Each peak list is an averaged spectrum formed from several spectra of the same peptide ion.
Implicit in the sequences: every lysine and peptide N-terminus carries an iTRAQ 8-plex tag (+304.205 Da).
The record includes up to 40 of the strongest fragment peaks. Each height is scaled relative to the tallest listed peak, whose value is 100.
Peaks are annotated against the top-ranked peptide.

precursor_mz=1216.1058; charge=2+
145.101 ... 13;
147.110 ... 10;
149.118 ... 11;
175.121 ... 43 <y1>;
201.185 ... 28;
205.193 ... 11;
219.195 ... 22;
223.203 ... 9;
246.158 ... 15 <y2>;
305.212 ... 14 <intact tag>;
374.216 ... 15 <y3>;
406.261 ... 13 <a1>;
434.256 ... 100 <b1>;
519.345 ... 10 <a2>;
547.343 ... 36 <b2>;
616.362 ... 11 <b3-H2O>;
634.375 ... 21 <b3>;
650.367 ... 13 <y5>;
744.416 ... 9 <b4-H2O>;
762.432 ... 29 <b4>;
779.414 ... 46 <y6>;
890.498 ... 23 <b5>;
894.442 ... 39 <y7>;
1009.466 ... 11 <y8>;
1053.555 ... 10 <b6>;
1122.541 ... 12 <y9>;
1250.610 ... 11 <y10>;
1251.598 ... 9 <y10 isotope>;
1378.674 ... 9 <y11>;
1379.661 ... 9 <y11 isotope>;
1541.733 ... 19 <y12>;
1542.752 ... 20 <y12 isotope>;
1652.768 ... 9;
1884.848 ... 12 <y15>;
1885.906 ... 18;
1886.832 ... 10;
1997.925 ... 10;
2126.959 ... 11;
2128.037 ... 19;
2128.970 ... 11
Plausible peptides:
  ELSQQYQQLDDEYLQAR - very high, 99%
Elemental formula: C98[13C]7H163N28[15N]O37
Intensity explained: 75%
Backbone bonds with an ion: 15 of 16
Source protein: PEP-dependent dihydroxyacetone kinase, phosphoryl donor subunit DhaM (dhaM, P37349)
Location: 352-368
Taxon: Escherichia coli
Order taken from the database: Y13-L14

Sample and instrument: This one is from Escherichia coli. Ion dissociation was performed by HCD.